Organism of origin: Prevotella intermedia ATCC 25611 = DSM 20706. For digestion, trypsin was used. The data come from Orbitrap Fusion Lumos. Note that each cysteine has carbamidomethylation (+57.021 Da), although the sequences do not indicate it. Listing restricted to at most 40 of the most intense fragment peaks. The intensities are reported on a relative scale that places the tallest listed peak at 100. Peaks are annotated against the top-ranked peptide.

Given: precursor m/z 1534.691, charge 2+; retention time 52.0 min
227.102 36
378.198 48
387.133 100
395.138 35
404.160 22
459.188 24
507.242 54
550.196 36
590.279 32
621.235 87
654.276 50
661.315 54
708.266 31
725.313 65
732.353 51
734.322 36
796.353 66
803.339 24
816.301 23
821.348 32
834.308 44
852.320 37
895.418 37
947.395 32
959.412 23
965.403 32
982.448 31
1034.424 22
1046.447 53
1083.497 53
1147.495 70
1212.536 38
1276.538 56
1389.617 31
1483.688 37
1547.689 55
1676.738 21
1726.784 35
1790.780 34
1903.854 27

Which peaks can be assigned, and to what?
378.198: y4; 507.242: y5 +E; 654.276: y6 +M[+15.9949]; 725.313: y7 +A; 796.353: y8 +A; 959.412: y9 +Y; 1046.447: y10 +S; 1147.495: y11 +T; 1276.538: y12 +E; 1389.617: y13 +I; 1547.689: y15 +GT; 1676.738: y16 +E; 1790.780: y17 +N; 1903.854: y18 +L; 852.320: b8; 965.403: b9 +I; 590.279: y6-CH4SO; 661.315: y7-CH4SO; 732.353: y8-CH4SO; 895.418: y9-CH4SO; 982.448: y10-CH4SO; 1083.497: y11-CH4SO; 1212.536: y12-CH4SO; 1483.688: y15-CH4SO; 1726.784: y17-CH4SO; 834.308: b8-H2O; 947.395: b9-H2O; 1034.424: b10-H2O; 227.102: internal-PE; 387.133: internal-PEC; 395.138: internal-CYA; 550.196: internal-PECY; 621.235: internal-PECYA; 734.322: internal-PECYAI

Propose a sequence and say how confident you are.
1. GSSPECYAISLLNEGTIETSYAAM[+15.9949]EGSSK - 99%

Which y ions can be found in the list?
y4, y5, y6, y7, y8, y9, y10, y11, y12, y13, y15, y16, y17 and y18.

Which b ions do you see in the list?
b8 and b9.